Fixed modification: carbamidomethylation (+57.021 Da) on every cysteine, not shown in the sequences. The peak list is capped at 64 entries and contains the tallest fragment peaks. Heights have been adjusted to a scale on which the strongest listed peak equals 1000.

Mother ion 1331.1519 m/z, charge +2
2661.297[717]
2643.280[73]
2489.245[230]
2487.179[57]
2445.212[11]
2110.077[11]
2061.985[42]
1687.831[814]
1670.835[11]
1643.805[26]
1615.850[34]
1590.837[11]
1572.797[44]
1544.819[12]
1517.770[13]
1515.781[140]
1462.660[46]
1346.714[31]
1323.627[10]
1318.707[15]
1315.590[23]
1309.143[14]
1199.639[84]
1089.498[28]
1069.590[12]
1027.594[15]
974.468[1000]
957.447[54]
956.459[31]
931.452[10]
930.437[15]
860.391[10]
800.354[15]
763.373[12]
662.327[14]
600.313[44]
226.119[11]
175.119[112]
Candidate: GDTVARPLFLEFPEDPNTWSVDR
Probability: 0.90
Elemental formula: C120H177N31O38
Error: +0.8 ppm
Fragment annotation: 175.119: y1; 600.313: b6; 662.327: y5; 763.373: y6; 860.391: y7-NH3; 956.459: y8-H2O; 957.447: y8-NH3; 974.468: y8; 1089.498: y9; 1199.639: b11; 1315.590: y11; 1318.707: a12; 1346.714: b12; 1462.660: y12; 1544.819: a14; 1572.797: b14; 1687.831: b15; 2061.985: y17; 2487.179: b22; 2489.245: y21; 2661.297: prec

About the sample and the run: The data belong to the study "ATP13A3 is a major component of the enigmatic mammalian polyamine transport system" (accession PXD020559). Species of origin: Cricetulus griseus. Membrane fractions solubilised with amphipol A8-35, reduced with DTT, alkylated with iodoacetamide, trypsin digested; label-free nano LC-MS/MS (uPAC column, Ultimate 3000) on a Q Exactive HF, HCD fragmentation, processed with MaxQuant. Sample conditions: strain: CHO cells; material: cells; extract: membrane fraction. The digest was prepared with trypsin. Spectra were acquired on Q Exactive HF. Fragments with a clear isotope pattern were recalculated as singly charged ions.